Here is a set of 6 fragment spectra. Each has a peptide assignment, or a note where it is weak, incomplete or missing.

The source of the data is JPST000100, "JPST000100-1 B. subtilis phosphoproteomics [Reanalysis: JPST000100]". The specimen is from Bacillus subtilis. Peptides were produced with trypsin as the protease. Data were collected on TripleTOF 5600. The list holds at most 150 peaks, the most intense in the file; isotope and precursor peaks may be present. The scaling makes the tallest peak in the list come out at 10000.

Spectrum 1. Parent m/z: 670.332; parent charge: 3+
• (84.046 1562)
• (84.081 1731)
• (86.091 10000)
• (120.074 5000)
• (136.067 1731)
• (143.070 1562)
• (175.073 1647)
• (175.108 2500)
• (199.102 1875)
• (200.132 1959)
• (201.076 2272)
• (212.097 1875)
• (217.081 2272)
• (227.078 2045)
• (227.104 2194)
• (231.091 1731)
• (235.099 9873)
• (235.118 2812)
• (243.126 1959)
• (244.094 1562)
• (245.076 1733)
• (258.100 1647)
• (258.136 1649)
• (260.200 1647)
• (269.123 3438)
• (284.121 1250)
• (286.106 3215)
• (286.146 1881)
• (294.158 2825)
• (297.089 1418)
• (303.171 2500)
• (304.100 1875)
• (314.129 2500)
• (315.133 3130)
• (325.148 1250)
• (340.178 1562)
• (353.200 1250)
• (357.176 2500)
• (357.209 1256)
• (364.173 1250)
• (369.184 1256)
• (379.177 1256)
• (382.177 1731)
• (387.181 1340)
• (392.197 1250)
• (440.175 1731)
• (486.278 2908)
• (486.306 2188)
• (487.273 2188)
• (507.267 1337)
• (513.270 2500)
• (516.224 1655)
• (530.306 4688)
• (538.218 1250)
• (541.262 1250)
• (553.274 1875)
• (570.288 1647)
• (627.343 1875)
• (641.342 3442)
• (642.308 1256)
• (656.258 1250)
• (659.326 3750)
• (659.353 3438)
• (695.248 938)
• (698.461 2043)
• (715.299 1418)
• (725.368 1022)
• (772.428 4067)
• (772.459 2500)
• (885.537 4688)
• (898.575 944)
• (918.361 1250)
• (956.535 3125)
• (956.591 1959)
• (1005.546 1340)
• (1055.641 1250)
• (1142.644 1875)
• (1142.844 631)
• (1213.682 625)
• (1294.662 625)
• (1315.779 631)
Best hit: DFSDTETASVALIENLQR (0.90)
Modified residues: none
Share of listed intensity explained: 18%
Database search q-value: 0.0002
Organism: Bacillus subtilis
Neutral mass: 2007.974 Da
Order not fixed by the main ion series: D1-E6, A11-L12, N15-L16, Q17-R18
Fragment matches:
mz,ion
286.15,y2-NH3
303.17,y2
513.27,y4-NH3
530.31,y4
641.34,y5-H2O
642.31,y5-NH3
659.35,y5
695.25,b6
772.43,y6
956.54,y8
1055.64,y9
1142.64,y10
1213.68,y11

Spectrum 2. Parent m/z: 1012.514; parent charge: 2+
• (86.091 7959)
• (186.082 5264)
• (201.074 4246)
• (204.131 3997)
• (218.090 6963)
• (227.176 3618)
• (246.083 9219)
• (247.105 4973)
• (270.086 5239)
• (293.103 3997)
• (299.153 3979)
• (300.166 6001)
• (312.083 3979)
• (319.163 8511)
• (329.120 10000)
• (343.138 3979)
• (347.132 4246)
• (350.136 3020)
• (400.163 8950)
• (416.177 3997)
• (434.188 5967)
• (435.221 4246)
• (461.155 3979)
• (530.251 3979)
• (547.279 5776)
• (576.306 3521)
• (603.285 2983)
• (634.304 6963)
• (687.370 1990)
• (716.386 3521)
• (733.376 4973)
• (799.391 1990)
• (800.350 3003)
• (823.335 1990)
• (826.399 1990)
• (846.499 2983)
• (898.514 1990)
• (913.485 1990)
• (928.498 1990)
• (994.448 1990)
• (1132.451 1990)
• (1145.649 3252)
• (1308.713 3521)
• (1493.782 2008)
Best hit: NMTAIGQYEGIIVSLDDGK (0.90)
Modified residues: none
Share of listed intensity explained: 32%
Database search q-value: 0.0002
Organism: Bacillus subtilis
Neutral mass: 2023.013 Da
Order not fixed by the main ion series: N1-T3, A4-I12, G18-K19
Fragment matches:
mz,ion
204.13,y2
319.16,y3
347.13,b3
350.14,YEG internal
400.16,b4-H2O
416.18,y4-H2O
434.19,y4
530.25,y5-NH3
547.28,y5
634.30,y6
733.38,y7

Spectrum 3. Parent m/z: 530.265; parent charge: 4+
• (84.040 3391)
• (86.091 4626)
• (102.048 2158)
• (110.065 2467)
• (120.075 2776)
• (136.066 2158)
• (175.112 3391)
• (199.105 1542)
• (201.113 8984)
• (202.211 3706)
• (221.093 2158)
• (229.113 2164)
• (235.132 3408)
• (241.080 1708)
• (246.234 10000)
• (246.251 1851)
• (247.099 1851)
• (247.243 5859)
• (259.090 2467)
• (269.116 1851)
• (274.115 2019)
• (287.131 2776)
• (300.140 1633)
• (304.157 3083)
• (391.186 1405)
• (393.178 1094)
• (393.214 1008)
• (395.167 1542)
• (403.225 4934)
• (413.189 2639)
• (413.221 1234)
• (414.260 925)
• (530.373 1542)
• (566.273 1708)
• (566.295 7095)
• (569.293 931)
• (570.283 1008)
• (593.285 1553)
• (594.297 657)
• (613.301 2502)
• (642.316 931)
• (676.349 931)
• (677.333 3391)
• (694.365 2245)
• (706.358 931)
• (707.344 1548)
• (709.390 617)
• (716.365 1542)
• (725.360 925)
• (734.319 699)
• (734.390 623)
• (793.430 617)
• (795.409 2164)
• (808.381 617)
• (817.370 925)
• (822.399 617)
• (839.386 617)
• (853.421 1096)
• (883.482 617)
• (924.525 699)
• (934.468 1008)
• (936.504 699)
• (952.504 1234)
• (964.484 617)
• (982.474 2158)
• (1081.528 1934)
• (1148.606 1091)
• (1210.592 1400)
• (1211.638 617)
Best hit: DLFQHPTIEELTQYVER (0.99)
Modified residues: none
Share of listed intensity explained: 24%
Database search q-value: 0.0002
Neutral mass: 2117.031 Da
Order not fixed by the main ion series: D1-I8, E16-R17
Fragment matches:
mz,ion
287.13,y2-NH3
304.16,y2
393.18,TQY internal
403.23,y3
566.30,y4
570.28,PTIEE internal
676.35,y5-H2O
677.33,y5-NH3
694.37,y5
795.41,y6
822.40,b7-NH3
934.47,b8-H2O
952.50,b8
1081.53,b9
1210.59,b10

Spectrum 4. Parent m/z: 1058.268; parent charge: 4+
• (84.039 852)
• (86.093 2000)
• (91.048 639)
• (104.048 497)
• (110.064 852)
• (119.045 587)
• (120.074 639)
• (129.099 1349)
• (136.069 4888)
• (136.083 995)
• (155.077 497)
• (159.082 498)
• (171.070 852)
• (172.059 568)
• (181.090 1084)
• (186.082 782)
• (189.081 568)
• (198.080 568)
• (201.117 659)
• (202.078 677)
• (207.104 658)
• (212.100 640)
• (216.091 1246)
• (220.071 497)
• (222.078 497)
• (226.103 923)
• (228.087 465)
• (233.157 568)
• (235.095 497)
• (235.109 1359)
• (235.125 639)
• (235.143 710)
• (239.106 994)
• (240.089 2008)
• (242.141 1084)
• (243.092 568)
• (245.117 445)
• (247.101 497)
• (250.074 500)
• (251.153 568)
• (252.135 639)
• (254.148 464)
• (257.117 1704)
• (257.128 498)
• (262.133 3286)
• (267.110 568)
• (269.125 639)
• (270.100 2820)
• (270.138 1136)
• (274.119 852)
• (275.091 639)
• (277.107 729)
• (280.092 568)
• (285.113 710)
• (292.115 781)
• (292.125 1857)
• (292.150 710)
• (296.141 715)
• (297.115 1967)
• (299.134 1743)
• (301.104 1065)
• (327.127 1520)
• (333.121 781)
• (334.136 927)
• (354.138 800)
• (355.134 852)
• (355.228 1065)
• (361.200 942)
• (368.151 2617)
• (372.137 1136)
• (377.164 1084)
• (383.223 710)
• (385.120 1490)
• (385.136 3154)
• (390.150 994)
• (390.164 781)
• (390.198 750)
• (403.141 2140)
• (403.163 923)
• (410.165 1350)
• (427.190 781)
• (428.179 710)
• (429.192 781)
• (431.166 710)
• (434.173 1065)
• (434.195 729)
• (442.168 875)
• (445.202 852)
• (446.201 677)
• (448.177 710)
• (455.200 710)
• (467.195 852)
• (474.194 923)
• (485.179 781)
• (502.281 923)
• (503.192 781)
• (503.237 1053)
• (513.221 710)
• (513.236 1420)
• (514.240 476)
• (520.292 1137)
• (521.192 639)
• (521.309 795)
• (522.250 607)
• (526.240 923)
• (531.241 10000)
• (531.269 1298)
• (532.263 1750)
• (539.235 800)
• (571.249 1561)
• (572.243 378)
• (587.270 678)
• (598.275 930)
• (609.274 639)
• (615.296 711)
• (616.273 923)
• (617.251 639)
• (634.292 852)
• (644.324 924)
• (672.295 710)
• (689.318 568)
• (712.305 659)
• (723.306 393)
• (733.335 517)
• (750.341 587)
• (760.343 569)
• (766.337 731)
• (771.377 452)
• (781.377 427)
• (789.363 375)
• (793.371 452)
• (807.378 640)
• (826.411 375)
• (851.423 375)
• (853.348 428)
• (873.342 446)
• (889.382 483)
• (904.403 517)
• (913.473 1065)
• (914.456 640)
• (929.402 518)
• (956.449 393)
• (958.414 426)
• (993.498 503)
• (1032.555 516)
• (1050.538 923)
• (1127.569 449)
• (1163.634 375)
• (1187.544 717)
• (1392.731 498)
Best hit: STNSMINTGSAASIVYQQGAYYANGEFIQIHPTAIPGDDK (0.60); or anything else (0.40)
Neutral mass: 4229.043 Da
Fragment matches:
mz,ion
245.12,y2-NH3
257.12,y5-H2O++
377.16,y3
390.16,b4
434.20,y4
503.19,b5-H2O
513.24,y5-H2O
514.24,y5-H2O isotope
521.19,b5
531.24,y5
616.27,b6-H2O
634.29,b6
644.32,y6
889.38,b9-NH3
913.47,y9
1050.54,y10
1163.63,y11

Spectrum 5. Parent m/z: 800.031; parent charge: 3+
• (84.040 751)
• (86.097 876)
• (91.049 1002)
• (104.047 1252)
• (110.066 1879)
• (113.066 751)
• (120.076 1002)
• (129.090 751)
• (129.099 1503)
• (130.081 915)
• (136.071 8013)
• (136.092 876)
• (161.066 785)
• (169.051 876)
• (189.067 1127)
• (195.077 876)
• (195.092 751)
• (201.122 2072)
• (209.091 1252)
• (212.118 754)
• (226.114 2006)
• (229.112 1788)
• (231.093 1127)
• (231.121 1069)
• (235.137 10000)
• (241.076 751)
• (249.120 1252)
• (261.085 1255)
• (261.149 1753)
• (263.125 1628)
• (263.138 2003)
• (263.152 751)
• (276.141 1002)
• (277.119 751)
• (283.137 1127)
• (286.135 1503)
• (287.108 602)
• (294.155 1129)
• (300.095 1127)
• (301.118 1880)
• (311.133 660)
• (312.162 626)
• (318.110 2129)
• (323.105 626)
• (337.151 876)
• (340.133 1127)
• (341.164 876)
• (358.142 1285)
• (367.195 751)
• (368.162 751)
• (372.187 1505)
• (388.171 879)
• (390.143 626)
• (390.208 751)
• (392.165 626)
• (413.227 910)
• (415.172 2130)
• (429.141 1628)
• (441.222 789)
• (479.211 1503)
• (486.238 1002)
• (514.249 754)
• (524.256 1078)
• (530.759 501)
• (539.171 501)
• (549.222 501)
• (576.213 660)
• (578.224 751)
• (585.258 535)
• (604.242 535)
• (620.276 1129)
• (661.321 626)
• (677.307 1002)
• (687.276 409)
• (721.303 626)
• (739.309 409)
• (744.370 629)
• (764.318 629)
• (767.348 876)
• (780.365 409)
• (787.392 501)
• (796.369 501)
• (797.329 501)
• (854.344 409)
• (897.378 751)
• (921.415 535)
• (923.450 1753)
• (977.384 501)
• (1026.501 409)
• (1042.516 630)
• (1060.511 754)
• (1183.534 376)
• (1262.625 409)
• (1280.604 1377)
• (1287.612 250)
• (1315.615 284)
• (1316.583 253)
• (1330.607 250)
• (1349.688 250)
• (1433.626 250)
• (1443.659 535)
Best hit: VYVEGMEFYGYHGVFTEENK (0.90)
Modified residues: none
Share of listed intensity explained: 8%
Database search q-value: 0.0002
Organism: Bacillus subtilis
Neutral mass: 2397.071 Da
Order not fixed by the main ion series: V1-Y2, V3-F8, G10-Y11, G13-K20
Fragment matches:
mz,ion
263.14,b2
372.19,y3-H2O
530.76,y9++
923.45,y8
1060.51,y9
1280.60,y11
1443.66,y12

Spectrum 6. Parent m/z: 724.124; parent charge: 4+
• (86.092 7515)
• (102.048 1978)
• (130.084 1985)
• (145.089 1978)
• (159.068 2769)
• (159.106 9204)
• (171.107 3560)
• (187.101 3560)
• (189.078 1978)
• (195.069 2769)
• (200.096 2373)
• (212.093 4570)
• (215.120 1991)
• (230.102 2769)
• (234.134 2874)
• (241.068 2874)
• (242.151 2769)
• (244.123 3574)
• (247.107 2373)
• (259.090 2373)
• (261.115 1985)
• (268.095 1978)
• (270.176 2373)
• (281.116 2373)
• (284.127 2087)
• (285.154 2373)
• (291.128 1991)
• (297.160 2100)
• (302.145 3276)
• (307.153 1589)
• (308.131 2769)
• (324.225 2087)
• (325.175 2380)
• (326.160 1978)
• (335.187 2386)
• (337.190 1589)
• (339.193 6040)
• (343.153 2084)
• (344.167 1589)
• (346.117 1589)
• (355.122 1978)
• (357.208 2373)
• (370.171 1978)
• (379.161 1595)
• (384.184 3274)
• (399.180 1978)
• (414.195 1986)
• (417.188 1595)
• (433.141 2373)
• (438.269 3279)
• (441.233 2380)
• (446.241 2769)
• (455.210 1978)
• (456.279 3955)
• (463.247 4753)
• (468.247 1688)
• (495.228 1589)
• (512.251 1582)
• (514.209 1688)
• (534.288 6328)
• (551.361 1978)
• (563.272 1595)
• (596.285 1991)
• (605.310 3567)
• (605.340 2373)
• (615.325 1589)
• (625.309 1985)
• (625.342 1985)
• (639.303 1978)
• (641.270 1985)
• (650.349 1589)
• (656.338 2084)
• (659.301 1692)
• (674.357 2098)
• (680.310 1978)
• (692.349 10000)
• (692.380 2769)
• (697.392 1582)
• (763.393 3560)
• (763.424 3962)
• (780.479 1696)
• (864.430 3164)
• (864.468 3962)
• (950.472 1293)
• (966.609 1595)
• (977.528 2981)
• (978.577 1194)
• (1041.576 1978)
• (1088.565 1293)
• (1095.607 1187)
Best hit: SVIGVIQTSVENVASSSEELTASAAQTSK (0.90)
Modified residues: none
Share of listed intensity explained: 25%
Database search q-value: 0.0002
Organism: Bacillus subtilis
Neutral mass: 2892.467 Da
Order not fixed by the main ion series: S1-G4, I6-E19, T27-K29
Fragment matches:
mz,ion
130.08,y1-NH3
285.15,NVA internal
335.19,y3
357.21,b4
414.20,ENVA internal
438.27,b5-H2O
456.28,b5
463.25,y4
534.29,y5
551.36,b6-H2O
605.31,y6
674.36,y7-H2O
692.35,y7
763.39,y8
864.43,y9
977.53,y10
1088.57,y11-H2O
1095.61,b11-H2O